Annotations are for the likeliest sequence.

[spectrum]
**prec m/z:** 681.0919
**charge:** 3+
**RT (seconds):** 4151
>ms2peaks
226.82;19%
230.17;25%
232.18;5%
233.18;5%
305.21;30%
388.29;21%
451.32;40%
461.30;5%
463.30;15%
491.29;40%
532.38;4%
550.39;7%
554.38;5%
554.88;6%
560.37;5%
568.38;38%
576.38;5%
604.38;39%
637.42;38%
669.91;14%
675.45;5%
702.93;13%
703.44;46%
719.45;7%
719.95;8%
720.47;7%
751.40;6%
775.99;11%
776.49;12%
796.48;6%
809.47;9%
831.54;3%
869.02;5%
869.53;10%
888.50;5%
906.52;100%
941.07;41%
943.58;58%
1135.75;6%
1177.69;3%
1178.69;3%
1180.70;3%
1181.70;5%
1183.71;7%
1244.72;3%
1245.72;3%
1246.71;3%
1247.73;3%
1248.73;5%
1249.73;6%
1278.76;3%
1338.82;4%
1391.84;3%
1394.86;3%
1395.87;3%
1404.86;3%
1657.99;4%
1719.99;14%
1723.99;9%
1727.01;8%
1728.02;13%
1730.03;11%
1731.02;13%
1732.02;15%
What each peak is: 305.21 whole tag, 451.32 y1, 463.30 a1, 491.29 b1, 532.38 y2-H2O, 550.39 y2, 568.38 b4^2+, 576.38 a2, 604.38 b2, 637.42 y3, 669.91 y7^2+, 675.45 a3, 702.93 b7^2+, 703.44 b3, 719.45 y8^2+, 719.95 y8^2+ iso1, 775.99 y9^2+, 776.49 y9^2+ iso1, 809.47 y5, 888.50 y6-H2O, 906.52 y6, 1135.75 b4, 1338.82 y7, 1404.86 b7
Peptide call: (+304.21)-WLVK(+304.21)PGDSVK(+304.21)
Confidence: 99%
Chemical formula: C77[13C]21H160N16[15N]6O23 | Theoretical neutral mass: 2040.2553 Da | Precursor error: -0.7 ppm | Explained intensity: 57% | Bond coverage: 8 of 9 | Species: Bdellovibrio bacteriovorus | Stretches of unproven order: G6-D7

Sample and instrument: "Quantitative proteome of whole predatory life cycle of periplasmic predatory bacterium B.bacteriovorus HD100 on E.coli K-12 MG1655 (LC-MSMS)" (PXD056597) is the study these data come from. The sample material stems from Bdellovibrio bacteriovorus HD100. Experimental condition: strain: HD100 and K-12 MG1655; material: cell pellet; genotype: wild type; medium: Ca/HEPES buffer. enzyme=trypsin. Spectra were acquired on Orbitrap Fusion Lumos.